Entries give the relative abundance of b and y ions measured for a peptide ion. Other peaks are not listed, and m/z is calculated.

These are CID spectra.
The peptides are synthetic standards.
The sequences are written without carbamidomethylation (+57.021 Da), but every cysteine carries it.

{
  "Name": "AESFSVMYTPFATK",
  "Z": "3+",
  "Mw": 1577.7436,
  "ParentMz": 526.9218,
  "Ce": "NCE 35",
  "mz_array": [201.0870, 282.1630, 288.1190, 319.1976, 332.6869, 414.2185, 435.1874, 479.7388, 563.3188, 621.2878, 646.3232, 664.3665, 689.8392, 752.3284, 754.3605, 827.4298, 915.3917, 958.4703],
  "intensity_array": [27, 9, 4, 4, 11, 24, 4, 42, 56, 44, 20, 38, 100, 36, 4, 60, 9, 9],
  "assignment": ["b2+", "y5++", "b3+", "y3+", "y6++", "y7++", "b4+", "y8++", "y5+", "b6+", "y11++", "y6+", "y12++", "b7+", "y13++", "y7+", "b8+", "y8+"]
}

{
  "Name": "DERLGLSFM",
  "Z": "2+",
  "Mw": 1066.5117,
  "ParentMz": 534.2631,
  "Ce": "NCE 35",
  "mz_array": [150.0583, 245.0768, 297.1267, 384.1588, 401.1779, 459.7376, 476.7497, 497.2428, 514.2620, 554.2643, 571.2834, 667.3484, 684.3675, 771.3995, 823.4495, 918.4680],
  "intensity_array": [1, 5, 45, 37, 20, 48, 1, 9, 22, 11, 12, 20, 100, 69, 16, 98],
  "assignment": ["y1+", "b2+", "y2+", "y3+", "b3+", "b8++", "y8++", "y4+", "b4+", "y5+", "b5+", "y6+", "b6+", "b7+", "y7+", "b8+"]
}

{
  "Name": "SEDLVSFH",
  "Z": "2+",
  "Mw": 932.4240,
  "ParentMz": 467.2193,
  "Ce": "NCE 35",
  "mz_array": [156.0768, 217.0819, 245.1264, 303.1452, 332.1089, 390.1772, 445.1929, 489.2456, 544.2613, 602.3297, 631.2933, 717.3566, 778.3618],
  "intensity_array": [21, 45, 2, 11, 26, 73, 55, 52, 38, 26, 12, 100, 11],
  "assignment": ["y1+", "b2+", "y4++", "y2+", "b3+", "y3+", "b4+", "y4+", "b5+", "y5+", "b6+", "y6+", "b7+"]
}

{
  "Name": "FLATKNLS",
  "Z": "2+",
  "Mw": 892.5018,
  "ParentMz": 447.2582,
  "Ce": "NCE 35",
  "mz_array": [219.1339, 261.1598, 332.1969, 333.1768, 394.7369, 433.2445, 461.2718, 562.3195, 633.3566, 675.3824, 746.4407, 788.4665],
  "intensity_array": [1, 39, 8, 2, 9, 3, 3, 14, 100, 3, 2, 9],
  "assignment": ["y2+", "b2+", "b3+", "y3+", "b7++", "b4+", "y4+", "y5+", "y6+", "b6+", "y7+", "b7+"]
}

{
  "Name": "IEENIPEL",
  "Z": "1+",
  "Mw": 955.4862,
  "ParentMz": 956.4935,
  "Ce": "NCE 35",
  "mz_array": [358.1973, 372.1765, 471.2813, 486.2195, 599.3035, 696.3563, 714.3668, 825.3989, 843.4094],
  "intensity_array": [11, 3, 3, 16, 100, 3, 2, 12, 8],
  "assignment": ["y3+", "b3+", "y4+", "b4+", "b5+", "b6+", "y6+", "b7+", "y7+"]
}

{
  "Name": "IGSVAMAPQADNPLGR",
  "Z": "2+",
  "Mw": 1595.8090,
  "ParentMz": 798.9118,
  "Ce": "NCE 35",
  "mz_array": [428.2504, 442.2773, 484.2514, 556.3202, 559.2908, 585.2902, 630.3279, 670.3430, 671.3471, 713.8590, 742.3842, 855.4393, 870.4428, 926.4764, 967.4955, 1038.5327, 1041.5034, 1155.5463, 1169.5731, 1240.6102, 1365.6831, 1422.7046],
  "intensity_array": [5, 10, 2, 7, 4, 3, 14, 1, 4, 2, 5, 2, 1, 2, 100, 32, 4, 3, 16, 10, 2, 1],
  "assignment": ["b5+", "y4+", "y9++", "y5+", "b6+", "y11++", "b7+", "y13++", "y6+", "y14++", "y7+", "b9+", "y8+", "b10+", "y9+", "y10+", "b11+", "b12+", "y11+", "y12+", "b14+", "b15+"]
}

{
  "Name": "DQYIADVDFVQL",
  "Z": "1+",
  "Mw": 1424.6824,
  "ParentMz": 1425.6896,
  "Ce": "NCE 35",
  "mz_array": [520.2402, 591.2773, 706.3043, 720.3926, 805.3727, 835.4196, 906.4567, 920.3996, 1019.5408, 1067.4680, 1166.5364, 1182.6041, 1294.5950],
  "intensity_array": [2, 2, 2, 2, 14, 2, 4, 6, 3, 31, 100, 3, 31],
  "assignment": ["b4+", "b5+", "b6+", "y6+", "b7+", "y7+", "y8+", "b8+", "y9+", "b9+", "b10+", "y10+", "b11+"]
}

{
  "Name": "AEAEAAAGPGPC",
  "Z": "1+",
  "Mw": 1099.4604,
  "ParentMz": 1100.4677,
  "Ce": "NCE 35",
  "mz_array": [333.1227, 430.1755, 487.1969, 543.2409, 558.2341, 614.2780, 629.2712, 671.2995, 700.3083, 768.3522, 825.3737, 829.3509, 900.3880, 922.4265],
  "intensity_array": [5, 75, 100, 2, 41, 5, 18, 12, 11, 3, 26, 7, 10, 10],
  "assignment": ["y3+", "y4+", "y5+", "b6+", "y6+", "b7+", "y7+", "b8+", "y8+", "b9+", "b10+", "y9+", "y10+", "b11+"]
}

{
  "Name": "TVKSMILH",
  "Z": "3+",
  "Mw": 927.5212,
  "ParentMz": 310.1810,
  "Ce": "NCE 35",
  "mz_array": [156.0768, 191.6261, 201.1234, 208.6288, 257.1463, 269.1608, 274.1490, 300.6623, 329.2183, 330.6911, 364.7098, 382.2449, 414.2440, 416.2504, 513.2853, 547.2908, 600.3174],
  "intensity_array": [6, 4, 14, 1, 1, 13, 3, 7, 2, 1, 100, 22, 31, 1, 2, 4, 3],
  "assignment": ["y1+", "y3++", "b2+", "b4++", "y4++", "y2+", "b5++", "y5++", "b3+", "b6++", "y6++", "y3+", "y7++", "b4+", "y4+", "b5+", "y5+"]
}

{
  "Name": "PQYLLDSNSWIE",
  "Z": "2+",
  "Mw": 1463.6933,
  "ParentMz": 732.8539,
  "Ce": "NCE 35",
  "mz_array": [261.1445, 389.1819, 447.2238, 502.2660, 534.2559, 615.3501, 648.2988, 817.4091, 850.3577, 931.4520, 963.4418, 1018.4840, 1076.5259, 1204.5634, 1317.6473],
  "intensity_array": [24, 17, 10, 28, 10, 79, 14, 10, 52, 21, 21, 17, 14, 100, 28],
  "assignment": ["y2+", "b3+", "y3+", "b4+", "y4+", "b5+", "y5+", "b7+", "y7+", "b8+", "y8+", "b9+", "y9+", "b10+", "b11+"]
}

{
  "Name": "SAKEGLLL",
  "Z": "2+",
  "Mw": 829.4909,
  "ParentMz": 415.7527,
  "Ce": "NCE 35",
  "mz_array": [132.1019, 159.0764, 245.1860, 287.1714, 293.6634, 336.7182, 350.2054, 358.2700, 372.2367, 415.2915, 473.2354, 544.3341, 586.3195, 672.4291, 699.4036, 743.4662],
  "intensity_array": [24, 16, 25, 6, 1, 6, 24, 8, 3, 2, 2, 6, 36, 43, 100, 1],
  "assignment": ["y1+", "b2+", "y2+", "b3+", "b6++", "y6++", "b7++", "y3+", "y7++", "y4+", "b5+", "y5+", "b6+", "y6+", "b7+", "y7+"]
}